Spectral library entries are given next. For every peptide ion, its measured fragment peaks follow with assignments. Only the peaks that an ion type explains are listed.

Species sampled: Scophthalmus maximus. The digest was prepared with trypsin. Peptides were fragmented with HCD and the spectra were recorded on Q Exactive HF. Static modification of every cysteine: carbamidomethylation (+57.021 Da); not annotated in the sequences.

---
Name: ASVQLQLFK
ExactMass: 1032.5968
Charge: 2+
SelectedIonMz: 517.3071
Mz: [120.08, 129.10, 130.09, 131.08, 147.11, 159.08, 240.13, 294.18, 370.21, 407.27, 438.27, 535.33, 648.41, 759.44, 776.47, 875.54, 962.57]
intensity: [100, 26, 20, 24, 45, 30, 36, 26, 8, 18, 9, 21, 72, 47, 85, 28, 10]
ion: ["immonium F", "y1-H2O+", "y1-NH3+", "a2+", "y1+", "b2+", "b3-H2O+", "y2+", "QLQ internal", "y3+", "y7++", "y4+", "y5+", "y6-NH3+", "y6+", "y7+", "y8+"]
Match probability: 0.99